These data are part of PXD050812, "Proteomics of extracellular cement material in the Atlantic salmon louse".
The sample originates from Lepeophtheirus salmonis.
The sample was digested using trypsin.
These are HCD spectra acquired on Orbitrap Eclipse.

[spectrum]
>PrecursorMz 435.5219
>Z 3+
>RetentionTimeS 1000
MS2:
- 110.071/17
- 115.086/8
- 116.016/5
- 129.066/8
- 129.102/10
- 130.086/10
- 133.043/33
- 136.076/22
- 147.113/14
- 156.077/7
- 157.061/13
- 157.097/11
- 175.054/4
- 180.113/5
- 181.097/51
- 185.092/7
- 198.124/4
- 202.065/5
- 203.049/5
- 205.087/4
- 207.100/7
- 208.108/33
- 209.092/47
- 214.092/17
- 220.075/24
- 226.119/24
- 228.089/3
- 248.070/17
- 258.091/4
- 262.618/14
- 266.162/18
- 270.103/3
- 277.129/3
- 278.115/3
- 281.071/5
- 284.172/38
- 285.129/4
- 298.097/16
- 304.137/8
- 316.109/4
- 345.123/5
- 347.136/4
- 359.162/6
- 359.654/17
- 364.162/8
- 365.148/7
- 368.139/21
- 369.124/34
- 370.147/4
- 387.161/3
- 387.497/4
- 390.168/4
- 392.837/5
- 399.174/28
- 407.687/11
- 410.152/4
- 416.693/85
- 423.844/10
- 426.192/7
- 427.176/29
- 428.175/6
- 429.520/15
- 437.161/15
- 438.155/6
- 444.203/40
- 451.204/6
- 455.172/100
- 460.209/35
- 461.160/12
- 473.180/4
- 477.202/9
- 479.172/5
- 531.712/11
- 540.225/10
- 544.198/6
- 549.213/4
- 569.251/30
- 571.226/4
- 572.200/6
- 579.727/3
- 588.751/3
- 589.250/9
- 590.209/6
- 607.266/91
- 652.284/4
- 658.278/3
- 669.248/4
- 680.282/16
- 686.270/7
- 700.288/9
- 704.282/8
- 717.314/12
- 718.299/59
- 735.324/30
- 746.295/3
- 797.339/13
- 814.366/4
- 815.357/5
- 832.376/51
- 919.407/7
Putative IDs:
* QPC(cam)SPQYC(cam)HK (high, 99%)
Molecular formula: C54H81N17O17S2
Calculated mass: 1303.5438 Da
Precursor error: +0.1 ppm
Matched intensity: 72%
Bond coverage: 9 of 9
Order taken from the database: none
Labelled peaks: b4-H2O 455.17 | y4 607.27 | y6++ 416.69 | y5-NH3 718.30 | y6 832.38 | b2-NH3 209.09 | y3 444.20 | y2 284.17 | y7++ 460.21 | b3-NH3 369.12 | immonium C(cam) 133.04 | b2-H2O 208.11 | y5 735.32 | y3-NH3 427.18 | int. C(cam)S-CO 220.08 | b2 226.12 | immonium Y 136.08 | b3-H2O 368.14 | y2-H2O 266.16 | y3-NH3++ 214.09 | int. C(cam)S 248.07 | immonium H 110.07 | y5-NH3++ 359.65 | b6-H2O 680.28 | int. C(cam)H 298.10 | p-H2O+++ 429.52 | y1 147.11 | int. YC(cam)H 461.16 | int. SP-CO 157.10 | y8-NH3++ 531.71 | y1-NH3 130.09 | y1-H2O 129.10 | y8++ 540.23 | y4++ 304.14 | int. PQYC(cam)H 686.27 | y7 919.41 | int. SP 185.09 | y3-H2O 426.19 | y7-H2O++ 451.20 | y9+++ 392.84 | int. PC(cam)S 345.12 | y6-NH3 815.36 | a2 198.12 | int. PC(cam) 258.09 | int. PQYC(cam) 549.21 | b4 473.18 | int. C(cam)H-CO 270.10 | b9++ 579.73 | y9++ 588.75